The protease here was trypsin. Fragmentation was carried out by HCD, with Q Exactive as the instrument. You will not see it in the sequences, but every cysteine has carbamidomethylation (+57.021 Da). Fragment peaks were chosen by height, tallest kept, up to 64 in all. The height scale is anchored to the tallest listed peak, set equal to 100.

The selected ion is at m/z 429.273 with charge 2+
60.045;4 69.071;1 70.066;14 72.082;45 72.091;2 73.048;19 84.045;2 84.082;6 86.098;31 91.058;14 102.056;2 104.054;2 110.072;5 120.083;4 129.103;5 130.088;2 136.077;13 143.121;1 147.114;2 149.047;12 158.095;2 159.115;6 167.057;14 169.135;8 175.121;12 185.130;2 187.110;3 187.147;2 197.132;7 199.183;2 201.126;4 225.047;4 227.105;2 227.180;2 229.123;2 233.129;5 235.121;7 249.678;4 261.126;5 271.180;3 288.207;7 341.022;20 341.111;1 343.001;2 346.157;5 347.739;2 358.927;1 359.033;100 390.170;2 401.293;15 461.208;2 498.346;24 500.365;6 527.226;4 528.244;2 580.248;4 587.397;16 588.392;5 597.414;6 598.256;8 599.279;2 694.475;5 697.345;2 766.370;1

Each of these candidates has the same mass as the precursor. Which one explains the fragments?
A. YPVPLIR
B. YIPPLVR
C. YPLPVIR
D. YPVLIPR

Option A, YPVPLIR. Looking at matched b and y ions, we get 9 for A, 3 for B, 6 for C and 7 for D.

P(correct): 99%
Identified fragments:
Imm-P 70.066
Imm-V 72.082
Imm-L/I 86.098
Imm-Y 136.077
y1-NH3 158.095
y1 175.121
a2 233.129
y4^2+ 249.678
b2 261.126
y2-NH3 271.180
y2 288.207
y6^2+ 347.739
y3 401.293
y4 498.346
y5 597.414
y6 694.475